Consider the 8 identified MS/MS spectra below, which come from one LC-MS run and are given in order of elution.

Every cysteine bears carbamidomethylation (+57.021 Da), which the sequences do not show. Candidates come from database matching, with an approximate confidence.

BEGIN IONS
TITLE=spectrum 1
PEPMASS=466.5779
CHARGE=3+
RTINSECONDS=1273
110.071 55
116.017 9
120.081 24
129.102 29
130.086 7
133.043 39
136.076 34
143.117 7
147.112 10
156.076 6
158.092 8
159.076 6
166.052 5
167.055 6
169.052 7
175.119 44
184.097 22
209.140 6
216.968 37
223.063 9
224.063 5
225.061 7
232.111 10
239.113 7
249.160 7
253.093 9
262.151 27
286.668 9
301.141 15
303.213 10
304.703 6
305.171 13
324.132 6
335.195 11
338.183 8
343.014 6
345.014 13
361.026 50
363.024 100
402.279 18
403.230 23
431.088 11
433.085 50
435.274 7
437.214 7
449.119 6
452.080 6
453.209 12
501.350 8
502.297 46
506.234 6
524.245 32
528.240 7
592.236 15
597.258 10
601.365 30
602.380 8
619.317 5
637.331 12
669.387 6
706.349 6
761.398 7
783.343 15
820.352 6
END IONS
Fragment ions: 175.119 is y1; 403.230 is y2; 502.297 is y3; 601.365 is y4; 761.398 is y5; 338.183 is b3; 453.209 is b4; 524.245 is b5; 637.331 is b6; 158.092 is y1-NH3; 506.234 is b5-H2O; 619.317 is b6-H2O; 324.132 is int. HDA; 437.214 is int. LHDA; 110.071 is H immonium; 133.043 is C(cam) immonium
Proposed peptides: {"SLHDALCVVK[Succinyl]R": 0.99}
Formula: C59H100N18O19S
Share of listed intensity explained: 33%
Backbone bonds with an ion: 8 of 10
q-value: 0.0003
Observed mass: 1396.712 Da

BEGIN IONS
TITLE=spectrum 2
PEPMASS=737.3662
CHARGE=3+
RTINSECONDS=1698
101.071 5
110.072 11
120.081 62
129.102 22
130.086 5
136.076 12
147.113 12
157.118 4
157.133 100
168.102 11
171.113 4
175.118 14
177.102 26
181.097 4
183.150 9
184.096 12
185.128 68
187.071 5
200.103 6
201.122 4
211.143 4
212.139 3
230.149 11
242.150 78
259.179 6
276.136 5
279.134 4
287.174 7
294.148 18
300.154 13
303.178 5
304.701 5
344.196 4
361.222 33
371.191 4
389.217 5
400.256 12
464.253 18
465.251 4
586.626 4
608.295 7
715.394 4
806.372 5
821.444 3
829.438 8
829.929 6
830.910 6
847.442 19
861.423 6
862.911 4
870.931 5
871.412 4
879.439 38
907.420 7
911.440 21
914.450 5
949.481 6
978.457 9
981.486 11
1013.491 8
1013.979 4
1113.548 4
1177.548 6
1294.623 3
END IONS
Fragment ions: 147.113 is y1; 294.148 is y2; 464.253 is y4; 806.372 is y13++; 862.911 is y14++; 911.440 is y15++; 1013.491 is y17++; 185.128 is b2; 242.150 is b3; 389.217 is b4; 129.102 is y1-H2O; 130.086 is y1-NH3; 230.149 is y2-CH4SO; 276.136 is y2-H2O; 400.256 is y4-CH4SO; 830.910 is y14-CH4SO++; 879.439 is y15-CH4SO++; 981.486 is y17-CH4SO++; 157.133 is a2; 361.222 is a4; 171.113 is int. LG; 183.150 is int. PL-CO; 211.143 is int. PL; 120.081 is F immonium
Proposed peptides: {"ALGFPLERPK[Succinyl]SM[Oxidation]STDGLM[Oxidation]K": 0.90}
Formula: C95H156N24O32S2
Share of listed intensity explained: 67%
Backbone bonds with an ion: 8 of 18
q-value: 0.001
Observed mass: 2209.077 Da

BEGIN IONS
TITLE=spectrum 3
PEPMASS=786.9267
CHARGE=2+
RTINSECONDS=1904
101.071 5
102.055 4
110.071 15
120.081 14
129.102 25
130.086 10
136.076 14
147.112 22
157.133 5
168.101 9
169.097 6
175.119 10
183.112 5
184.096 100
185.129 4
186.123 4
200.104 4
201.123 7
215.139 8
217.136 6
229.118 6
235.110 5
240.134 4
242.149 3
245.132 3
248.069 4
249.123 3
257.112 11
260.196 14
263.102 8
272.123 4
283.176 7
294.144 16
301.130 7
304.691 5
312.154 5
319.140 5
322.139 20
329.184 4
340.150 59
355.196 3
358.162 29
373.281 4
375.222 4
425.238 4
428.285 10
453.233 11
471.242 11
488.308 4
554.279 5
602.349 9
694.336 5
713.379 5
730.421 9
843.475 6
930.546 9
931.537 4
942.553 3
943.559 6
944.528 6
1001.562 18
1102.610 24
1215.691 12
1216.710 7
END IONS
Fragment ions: 147.112 is y1; 260.196 is y2; 373.281 is y3; 488.308 is y4; 602.349 is y5; 944.528 is y8; 1001.562 is y9; 1102.610 is y10; 1215.691 is y11; 358.162 is b2; 471.242 is b3; 129.102 is y1-H2O; 130.086 is y1-NH3; 713.379 is y6-NH3; 340.150 is b2-H2O; 453.233 is b3-H2O; 554.279 is b4-H2O; 102.055 is a1; 101.071 is Q immonium
Proposed peptides: {"EK[Succinyl]LTGTIQNDILK": 0.99}
Formula: C68H117N17O25
Share of listed intensity explained: 41%
Backbone bonds with an ion: 9 of 12
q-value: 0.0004
Observed mass: 1571.839 Da

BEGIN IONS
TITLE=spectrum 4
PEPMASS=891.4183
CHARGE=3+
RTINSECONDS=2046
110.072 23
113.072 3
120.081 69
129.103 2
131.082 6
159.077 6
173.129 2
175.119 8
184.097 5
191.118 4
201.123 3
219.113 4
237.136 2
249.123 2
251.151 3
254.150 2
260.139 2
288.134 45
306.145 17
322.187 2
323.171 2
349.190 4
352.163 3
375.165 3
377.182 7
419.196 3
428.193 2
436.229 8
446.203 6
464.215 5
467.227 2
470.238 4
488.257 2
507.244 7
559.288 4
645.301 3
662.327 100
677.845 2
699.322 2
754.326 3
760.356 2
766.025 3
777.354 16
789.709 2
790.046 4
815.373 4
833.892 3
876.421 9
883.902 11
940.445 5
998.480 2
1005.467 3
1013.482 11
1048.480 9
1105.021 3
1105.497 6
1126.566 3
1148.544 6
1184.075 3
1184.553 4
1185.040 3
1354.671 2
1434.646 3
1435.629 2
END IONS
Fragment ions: 175.119 is y1; 322.187 is y2; 436.229 is y3; 662.327 is y5; 777.354 is y6; 876.421 is y7; 1013.482 is y8; 507.244 is y8++; 1126.566 is y9; 1354.671 is y10; 677.845 is y10++; 815.373 is y12++; 883.902 is y13++; 940.445 is y14++; 1048.480 is y16++; 1105.021 is y17++; 1148.544 is y18++; 789.709 is y19+++; 159.077 is b2; 306.145 is b3; 377.182 is b4; 464.215 is b5; 645.301 is y5-NH3; 288.134 is b3-H2O; 446.203 is b5-H2O; 559.288 is b6-H2O; 131.082 is a2; 349.190 is a4; 173.129 is int. SL-CO; 191.118 is int. FA-CO; 201.123 is int. SL; 219.113 is int. FA; 237.136 is int. HV; 249.123 is int. TF; 251.151 is int. LH; 352.163 is int. HVD; 467.227 is int. SELH; 110.072 is H immonium; 120.081 is F immonium; 790.046 is y19+++ 13C
Proposed peptides: {"GTFASLSELHCDK[Succinyl]LHVDPENFR": 0.99}
Formula: C116H174N32O39S
Share of listed intensity explained: 86%
Backbone bonds with an ion: 17 of 21
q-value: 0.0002
Observed mass: 2671.233 Da

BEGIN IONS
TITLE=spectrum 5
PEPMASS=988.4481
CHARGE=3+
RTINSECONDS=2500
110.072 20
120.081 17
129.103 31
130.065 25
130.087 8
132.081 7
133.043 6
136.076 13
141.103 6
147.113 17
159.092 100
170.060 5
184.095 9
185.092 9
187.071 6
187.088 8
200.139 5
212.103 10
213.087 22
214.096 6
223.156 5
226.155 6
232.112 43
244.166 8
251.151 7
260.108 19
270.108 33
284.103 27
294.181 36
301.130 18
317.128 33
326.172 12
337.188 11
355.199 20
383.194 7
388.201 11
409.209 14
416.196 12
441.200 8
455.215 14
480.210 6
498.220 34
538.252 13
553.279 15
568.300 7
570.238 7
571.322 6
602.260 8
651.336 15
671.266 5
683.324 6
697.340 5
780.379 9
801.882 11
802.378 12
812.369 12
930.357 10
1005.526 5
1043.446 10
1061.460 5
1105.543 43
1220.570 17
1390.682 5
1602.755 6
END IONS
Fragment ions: 147.113 is y1; 294.181 is y2; 409.209 is y3; 538.252 is y4; 651.336 is y5; 326.172 is y5++; 780.379 is y6; 1105.543 is y8; 553.279 is y8++; 1220.570 is y9; 1390.682 is y11; 1602.755 is y13; 801.882 is y13++; 260.108 is b2; 317.128 is b3; 416.196 is b4; 602.260 is b6; 1061.460 is b11; 129.103 is y1-H2O; 130.087 is y1-NH3; 930.357 is b10-H2O; 1043.446 is b11-H2O; 133.043 is a1; 232.112 is a2; 388.201 is a4; 185.092 is int. PD-CO; 187.071 is int. GE; 212.103 is int. NP; 213.087 is int. PD; 270.108 is int. PDG; 301.130 is int. WN; 383.194 is int. PDGI; 441.200 is int. DPK[Succinyl]; 455.215 is int. PK[Succinyl]E; 498.220 is int. PDGID; 568.300 is int. PK[Succinyl]EL; 570.238 is int. DPK[Succinyl]E; 697.340 is int. PK[Succinyl]ELE; 812.369 is int. PK[Succinyl]ELED; 120.081 is F immonium; 159.092 is W immonium; 802.378 is y13++ 13C
Proposed peptides: {"CVGVGESDGSIWNPDGIDPK[Succinyl]ELEDFK": 0.99}
Formula: C128H191N31O48S
Share of listed intensity explained: 77%
Backbone bonds with an ion: 15 of 25
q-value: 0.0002
Observed mass: 2962.322 Da

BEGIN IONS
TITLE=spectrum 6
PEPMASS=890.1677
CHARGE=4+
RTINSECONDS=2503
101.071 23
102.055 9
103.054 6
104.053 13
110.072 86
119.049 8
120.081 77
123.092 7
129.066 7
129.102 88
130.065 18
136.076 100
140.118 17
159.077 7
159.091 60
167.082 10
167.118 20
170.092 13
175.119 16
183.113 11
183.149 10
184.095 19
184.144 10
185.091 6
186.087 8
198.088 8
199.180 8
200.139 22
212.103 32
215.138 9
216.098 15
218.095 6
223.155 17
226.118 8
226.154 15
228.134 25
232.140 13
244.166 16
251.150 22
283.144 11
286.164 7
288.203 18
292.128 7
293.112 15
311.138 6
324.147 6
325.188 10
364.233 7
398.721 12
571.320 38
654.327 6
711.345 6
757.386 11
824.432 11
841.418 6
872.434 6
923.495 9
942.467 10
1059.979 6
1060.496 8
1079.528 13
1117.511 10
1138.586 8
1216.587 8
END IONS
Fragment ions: 175.119 is y1; 288.203 is y2; 841.418 is y6; 942.467 is y7; 1079.528 is y8; 1216.587 is y9; 872.434 is y12++; 1059.979 is y15++; 1117.511 is y16++; 923.495 is b8; 1138.586 is b10; 654.327 is b11-NH3++; 711.345 is b12-H2O++; 198.088 is int. TN-H2O; 215.138 is int. IT; 216.098 is int. TN; 283.144 is int. FY-CO; 311.138 is int. FY; 324.147 is int. WH; 102.055 is E immonium; 104.053 is M immonium; 110.072 is H immonium; 120.081 is F immonium; 136.076 is Y immonium; 159.091 is W immonium
Proposed peptides: {"YPIEHGIITNWDDMEK[Succinyl]IWHHTFYNELR": 0.90}
Formula: C164H229N41O47S
Share of listed intensity explained: 47%
Backbone bonds with an ion: 11 of 26
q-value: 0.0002
Observed mass: 3556.642 Da

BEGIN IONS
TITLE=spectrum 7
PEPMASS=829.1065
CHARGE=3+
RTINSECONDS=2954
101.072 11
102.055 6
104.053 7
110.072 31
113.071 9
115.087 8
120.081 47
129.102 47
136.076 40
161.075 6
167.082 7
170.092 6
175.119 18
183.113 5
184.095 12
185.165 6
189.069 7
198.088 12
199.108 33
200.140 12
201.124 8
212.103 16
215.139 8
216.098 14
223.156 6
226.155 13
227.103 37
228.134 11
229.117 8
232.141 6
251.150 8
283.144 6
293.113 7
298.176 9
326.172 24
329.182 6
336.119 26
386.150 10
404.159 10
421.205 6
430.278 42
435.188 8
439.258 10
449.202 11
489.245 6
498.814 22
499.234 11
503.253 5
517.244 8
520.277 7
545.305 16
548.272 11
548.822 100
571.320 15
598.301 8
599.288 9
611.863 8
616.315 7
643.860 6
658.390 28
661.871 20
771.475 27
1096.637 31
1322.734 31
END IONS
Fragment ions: 175.119 is y1; 430.278 is y4; 545.305 is y5; 658.390 is y6; 771.475 is y7; 1096.637 is y9; 548.822 is y9++; 1322.734 is y11; 661.871 is y11++; 189.069 is b2; 404.159 is b4; 517.244 is b5; 616.315 is b6; 386.150 is b4-H2O; 499.234 is b5-H2O; 598.301 is b6-H2O; 599.288 is b6-NH3; 161.075 is a2; 198.088 is int. NT-H2O; 199.108 is int. PE-CO; 201.124 is int. DL-CO; 215.139 is int. TL; 216.098 is int. NT; 227.103 is int. PE; 229.117 is int. DL; 298.176 is int. PK[Succinyl]-CO; 326.172 is int. PK[Succinyl]; 329.182 is int. NTL; 336.119 is int. GYD; 435.188 is int. VGYD; 439.258 is int. PK[Succinyl]I; 449.202 is int. GYDL; 102.055 is E immonium; 104.053 is M immonium; 136.076 is Y immonium
Proposed peptides: {"GMNTLVGYDLVPEPK[Succinyl]IIDAALR": 0.99}
Formula: C111H181N27O35S
Share of listed intensity explained: 65%
Backbone bonds with an ion: 11 of 21
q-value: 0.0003
Observed mass: 2484.298 Da

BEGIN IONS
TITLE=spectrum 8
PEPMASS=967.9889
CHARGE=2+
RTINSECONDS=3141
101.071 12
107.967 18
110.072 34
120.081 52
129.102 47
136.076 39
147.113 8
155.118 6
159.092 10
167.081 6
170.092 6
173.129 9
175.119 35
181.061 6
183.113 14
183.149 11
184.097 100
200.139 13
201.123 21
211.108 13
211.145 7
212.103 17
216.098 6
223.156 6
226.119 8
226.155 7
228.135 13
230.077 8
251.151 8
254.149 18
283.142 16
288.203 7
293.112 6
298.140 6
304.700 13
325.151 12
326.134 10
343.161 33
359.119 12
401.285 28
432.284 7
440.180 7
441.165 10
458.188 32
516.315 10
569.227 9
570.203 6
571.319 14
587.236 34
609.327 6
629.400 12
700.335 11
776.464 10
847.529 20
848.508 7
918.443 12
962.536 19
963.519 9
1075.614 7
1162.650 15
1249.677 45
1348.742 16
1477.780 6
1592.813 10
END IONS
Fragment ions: 175.119 is y1; 288.203 is y2; 401.285 is y3; 516.315 is y4; 629.400 is y5; 776.464 is y6; 962.536 is y8; 1075.614 is y9; 1162.650 is y10; 1249.677 is y11; 1348.742 is y12; 1477.780 is y13; 1592.813 is y14; 343.161 is b2; 458.188 is b3; 587.236 is b4; 325.151 is b2-H2O; 326.134 is b2-NH3; 440.180 is b3-H2O; 441.165 is b3-NH3; 569.227 is b4-H2O; 570.203 is b4-NH3; 201.123 is a1; 230.077 is int. ND; 359.119 is int. NDE; 120.081 is F immonium
Proposed peptides: {"K[Succinyl]NDEVSSLDAFLDLIR": 0.99}
Formula: C84H135N21O31
Share of listed intensity explained: 45%
Backbone bonds with an ion: 13 of 15
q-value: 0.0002
Observed mass: 1933.963 Da

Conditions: The sample was taken from Mus musculus. Brain tissue lysed in urea buffer with nicotinamide and trichostatin A, trypsin-digested, succinyllysine peptides enriched with antibody beads, C18 ZipTip desalting; EASY-nLC 1200 reverse-phase gradient, Q Exactive HF(-X) data-dependent HCD, label-free quantification. Recorded for this sample: strain: C57BL/6; material: brain tissue; treatment: sham (saline injection); time: 3 days after surgery; extract: succinyllysine-enriched peptides. Digested with trypsin. Mass spectrometer: Q Exactive HF. Fragmentation method: HCD.